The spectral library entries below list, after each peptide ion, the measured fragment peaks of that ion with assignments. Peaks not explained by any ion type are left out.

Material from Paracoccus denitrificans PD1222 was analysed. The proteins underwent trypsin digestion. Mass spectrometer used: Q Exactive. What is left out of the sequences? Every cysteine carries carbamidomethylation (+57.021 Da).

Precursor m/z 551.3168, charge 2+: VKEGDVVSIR
84.082 27 Imm-K-NH3;
86.097 3 Imm-L/I;
101.108 3 Imm-K;
175.119 13 y1+;
211.144 3 b2-NH3+;
228.171 23 b2+;
240.134 6 int. KE-H2O;
258.144 3 int. KE;
339.204 4 b3-H2O+;
357.213 11 b3+;
358.211 3 y3-NH3+;
375.236 7 y3+;
474.304 9 y4+;
493.271 6 y9-NH3++;
501.783 31 y9++;
529.263 3 b5+;
573.373 20 y5+;
688.398 6 y6+;
745.420 39 y7+;
856.451 6 y8-H2O+;
874.464 100 y8+;
1002.561 3 y9+
Reliability: 0.99

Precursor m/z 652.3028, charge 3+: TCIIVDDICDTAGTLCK
147.113 27 y1+;
262.086 93 b2+;
289.132 13 y2-H2O+;
307.144 75 y2+;
375.170 100 b3+;
420.227 25 y3+;
443.216 17 int. IVDD;
460.257 12 a4+;
488.255 51 b4+;
521.277 16 y4+;
578.298 87 y5+;
587.321 31 b5+;
649.334 57 y6+;
702.347 14 b6+;
750.383 45 y7+;
865.411 68 y8+;
1007.427 12 y9-H2O+;
1025.444 59 y9+
Reliability: 0.99